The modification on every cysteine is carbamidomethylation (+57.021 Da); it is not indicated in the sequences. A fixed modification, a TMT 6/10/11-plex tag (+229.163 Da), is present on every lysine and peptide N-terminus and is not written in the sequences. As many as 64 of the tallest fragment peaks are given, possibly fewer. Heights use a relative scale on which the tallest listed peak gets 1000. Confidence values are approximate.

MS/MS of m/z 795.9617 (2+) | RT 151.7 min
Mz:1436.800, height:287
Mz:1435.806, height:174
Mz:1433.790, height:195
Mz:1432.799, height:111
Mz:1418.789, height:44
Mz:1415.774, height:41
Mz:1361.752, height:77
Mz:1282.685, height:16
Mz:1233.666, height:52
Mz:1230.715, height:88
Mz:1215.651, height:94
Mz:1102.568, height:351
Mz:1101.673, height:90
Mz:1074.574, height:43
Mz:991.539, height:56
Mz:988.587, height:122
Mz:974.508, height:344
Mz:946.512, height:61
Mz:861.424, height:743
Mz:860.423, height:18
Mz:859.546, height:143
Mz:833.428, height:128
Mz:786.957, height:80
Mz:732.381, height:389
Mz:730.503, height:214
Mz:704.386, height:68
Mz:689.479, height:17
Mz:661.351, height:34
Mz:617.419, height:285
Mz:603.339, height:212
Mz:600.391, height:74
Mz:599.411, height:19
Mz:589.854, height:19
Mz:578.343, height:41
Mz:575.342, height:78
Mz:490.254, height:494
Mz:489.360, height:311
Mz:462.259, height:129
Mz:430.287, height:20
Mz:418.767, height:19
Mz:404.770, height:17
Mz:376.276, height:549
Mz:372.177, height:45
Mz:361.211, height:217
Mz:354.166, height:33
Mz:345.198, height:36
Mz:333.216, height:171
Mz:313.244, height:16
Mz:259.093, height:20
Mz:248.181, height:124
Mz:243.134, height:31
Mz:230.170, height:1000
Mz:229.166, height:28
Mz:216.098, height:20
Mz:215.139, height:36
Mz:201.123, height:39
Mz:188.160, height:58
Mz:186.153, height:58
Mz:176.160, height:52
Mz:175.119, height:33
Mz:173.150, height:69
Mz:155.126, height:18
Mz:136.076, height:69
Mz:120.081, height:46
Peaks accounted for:
376.28	y1 +K
489.36	y2 +L
617.42	y3 +Q
730.50	y4 +I
859.55	y5 +E
988.59	y6 +Q[Deamidated]
1101.67	y7 +L
1230.72	y8 +E
361.21	b1 +M
490.25	b2 +E
603.34	b3 +L
732.38	b4 +Q[Deamidated]
861.42	b5 +E
974.51	b6 +I
1102.57	b7 +Q
1215.65	b8 +L
599.41	y3-18
600.39	y3-17
333.22	a1
462.26	a2
575.34	a3
704.39	a4
833.43	a5
946.51	a6
1074.57	a7
786.96	prec-18(2+)
215.14	int. EL-28
243.13	int. EL
259.09	int. Q[Deamidated]E
354.17	int. ELQ[Deamidated]-18
372.18	int. ELQ[Deamidated]
230.17	whole tag
Assignment: MELQ[Deamidated]EIQLK
Confidence: 0.65
Other candidates: MEIQ[Deamidated]EIQLK (prob. 0.30)
Leucine and isoleucine cannot be told apart here.
Measured neutral mass: 1589.909 Da

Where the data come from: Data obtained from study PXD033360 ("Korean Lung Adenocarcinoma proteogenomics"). Organism(s): Homo sapiens. Sample conditions: material: lung tissue; clinical group: never-smoker lung adenocarcinoma without EGFR or ALK alteration; extract: tryptic peptides, high-pH reversed-phase fraction, global proteome; fraction: 10. The proteins were cleaved with trypsin. Fragmentation by HCD; spectra measured on Q Exactive.